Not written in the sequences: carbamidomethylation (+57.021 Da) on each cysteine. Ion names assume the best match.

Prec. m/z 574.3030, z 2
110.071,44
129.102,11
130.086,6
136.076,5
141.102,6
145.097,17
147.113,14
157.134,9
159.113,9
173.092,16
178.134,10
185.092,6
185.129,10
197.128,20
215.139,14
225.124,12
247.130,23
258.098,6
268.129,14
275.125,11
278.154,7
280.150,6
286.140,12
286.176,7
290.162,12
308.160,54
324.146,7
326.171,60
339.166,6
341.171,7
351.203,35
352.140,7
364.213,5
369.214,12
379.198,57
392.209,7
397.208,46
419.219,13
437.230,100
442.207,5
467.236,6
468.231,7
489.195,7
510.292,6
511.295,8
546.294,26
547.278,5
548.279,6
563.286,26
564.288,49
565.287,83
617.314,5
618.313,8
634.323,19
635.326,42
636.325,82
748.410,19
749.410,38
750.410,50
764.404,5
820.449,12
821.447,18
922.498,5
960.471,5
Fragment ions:
* 129.102 = y1-H2O
* 130.086 = y1-NH3
* 147.113 = y1
* 278.154 = y2
* 379.198 = y3
* 563.286 = y5
* 634.323 = y6
Best candidate: EVTALAPSTMK
Match confidence: 90%
Alternative assignments: none found
Error: -3.5 ppm
Matched intensity: 11%
Bond coverage: 5 of 10
Protein's organism: Mus musculus

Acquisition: The sample is from Mus musculus. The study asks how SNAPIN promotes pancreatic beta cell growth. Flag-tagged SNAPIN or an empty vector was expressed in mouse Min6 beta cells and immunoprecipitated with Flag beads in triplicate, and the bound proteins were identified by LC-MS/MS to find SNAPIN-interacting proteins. Sample conditions: strain: Min6; material: pancreatic beta cell line cells; treatment: anti-Flag pull-down; extract: Flag immunoprecipitation eluate. The protein sample was treated with trypsin for digestion. How were the spectra acquired? On Orbitrap Fusion Lumos, using HCD.